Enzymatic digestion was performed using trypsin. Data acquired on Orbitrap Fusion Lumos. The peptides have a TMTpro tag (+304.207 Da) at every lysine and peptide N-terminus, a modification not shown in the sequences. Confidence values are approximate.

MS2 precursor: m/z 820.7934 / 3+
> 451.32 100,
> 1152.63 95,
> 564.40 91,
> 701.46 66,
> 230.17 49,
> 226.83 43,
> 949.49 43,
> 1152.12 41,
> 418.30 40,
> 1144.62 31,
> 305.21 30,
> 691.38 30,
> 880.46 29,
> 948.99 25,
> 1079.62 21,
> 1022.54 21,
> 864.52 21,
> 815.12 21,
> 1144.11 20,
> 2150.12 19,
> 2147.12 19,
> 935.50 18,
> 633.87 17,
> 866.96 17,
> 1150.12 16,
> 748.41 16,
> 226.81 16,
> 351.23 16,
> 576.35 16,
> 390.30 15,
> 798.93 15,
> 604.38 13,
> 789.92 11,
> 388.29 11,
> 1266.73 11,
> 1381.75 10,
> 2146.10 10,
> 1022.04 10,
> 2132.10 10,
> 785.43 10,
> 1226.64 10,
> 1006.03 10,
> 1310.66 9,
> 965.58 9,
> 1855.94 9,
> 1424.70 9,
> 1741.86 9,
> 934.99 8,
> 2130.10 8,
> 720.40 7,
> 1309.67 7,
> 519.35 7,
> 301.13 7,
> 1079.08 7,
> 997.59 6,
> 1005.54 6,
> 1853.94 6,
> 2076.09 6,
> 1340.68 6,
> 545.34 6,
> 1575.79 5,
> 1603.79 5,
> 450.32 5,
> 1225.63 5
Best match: LWKDDDNTYHLK (very high, 99%)
Precursor error: -1.9 ppm; Backbone bonds with an ion: 11 of 11; Precursor neutral mass: 2459.358 Da
Labelled peaks: 301.13 internal-YH; 305.21 whole tag; 351.23 y3^2+; 390.30 a1; 418.30 b1; 451.32 y1; 564.40 y2; 576.35 b4^2+; 604.38 b2; 633.87 b5^2+; 691.38 b6^2+; 701.46 y3; 748.41 b7^2+; 789.92 b8-H2O^2+; 798.93 b8^2+; 815.12 prec-NH3^3+; 864.52 y4; 880.46 b9^2+; 948.99 b10^2+; 949.49 b10^2+ isotope; 965.58 y5; 1005.54 b11^2+; 1022.04 y11^2+; 1022.54 y11^2+ isotope; 1079.62 y6; 1266.73 b5; 1309.67 y8; 1310.66 y8 isotope; 1381.75 b6; 1424.70 y9